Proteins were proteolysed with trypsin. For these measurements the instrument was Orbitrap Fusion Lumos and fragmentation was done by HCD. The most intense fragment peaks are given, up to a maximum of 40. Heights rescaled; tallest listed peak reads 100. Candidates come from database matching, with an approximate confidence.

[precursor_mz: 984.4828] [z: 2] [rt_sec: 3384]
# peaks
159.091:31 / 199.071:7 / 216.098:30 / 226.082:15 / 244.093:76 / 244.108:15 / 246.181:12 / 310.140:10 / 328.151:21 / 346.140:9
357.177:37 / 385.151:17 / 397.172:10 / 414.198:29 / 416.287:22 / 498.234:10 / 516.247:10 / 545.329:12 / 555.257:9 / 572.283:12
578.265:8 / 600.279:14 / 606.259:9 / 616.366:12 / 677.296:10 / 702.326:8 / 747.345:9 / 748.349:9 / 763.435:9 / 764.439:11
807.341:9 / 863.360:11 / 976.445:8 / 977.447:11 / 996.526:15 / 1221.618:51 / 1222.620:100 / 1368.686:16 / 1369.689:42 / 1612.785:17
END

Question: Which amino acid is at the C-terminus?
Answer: The residue is lysine (K).

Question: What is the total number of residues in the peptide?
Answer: 17 amino acid residues.

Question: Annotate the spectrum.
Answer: y2 = 246.181, y4 = 416.287, y5 = 545.329, y6 = 616.366, y7 = 763.435, y11 = 1221.618, y12 = 1368.686, b2 = 244.093, b3 = 357.177, b4 = 414.198, b5 = 600.279, b6 = 747.345, b2-H2O = 226.082, b4-NH3 = 397.172, a2 = 216.098, a5 = 572.283, internal GW = 244.108, internal PET-H2O = 310.140, internal PET = 328.151, internal PETMF = 606.259, internal PETMFA = 677.296, Imm-W = 159.091

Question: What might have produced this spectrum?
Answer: NELGWFPETMFAEGIVK (confidence 0.99)

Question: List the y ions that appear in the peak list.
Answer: y2, y4, y5, y6, y7, y11 and y12.

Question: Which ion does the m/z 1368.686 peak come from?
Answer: The annotation at m/z 1368.686 is y12, which stands for the last 12 residues (FPETMFAEGIVK), charge 1+.

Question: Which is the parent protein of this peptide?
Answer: dTDP-glucose 4,6-dehydratase (rfbB, A0A2D3LK01), residues 335 to 351; it is shared, with other genes numbering 1.